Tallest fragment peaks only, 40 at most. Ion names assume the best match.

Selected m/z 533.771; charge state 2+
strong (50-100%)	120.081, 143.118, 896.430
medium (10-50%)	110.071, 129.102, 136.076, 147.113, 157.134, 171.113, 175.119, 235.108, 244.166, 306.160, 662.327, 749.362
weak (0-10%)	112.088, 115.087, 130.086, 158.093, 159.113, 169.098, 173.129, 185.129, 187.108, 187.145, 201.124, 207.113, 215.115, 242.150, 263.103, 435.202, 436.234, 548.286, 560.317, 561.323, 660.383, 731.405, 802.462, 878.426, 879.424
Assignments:
112.088	imm R-NH3
120.081	imm F
143.118	a2
158.093	y1-NH3
171.113	b2
175.119	y1
207.113	internal FS-CO
235.108	internal FS
306.160	y2
435.202	y3
548.286	y4
662.327	y5
749.362	y6
878.426	y7-H2O
896.430	y7
ID: AVFSNLEMR [secure, 99%]
Modified residues: none; Calculated mass: 1065.5277 Da; Cleavages seen: 7 of 8; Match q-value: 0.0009

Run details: Proteolysis: trypsin. Tandem mass spectra were obtained by HCD.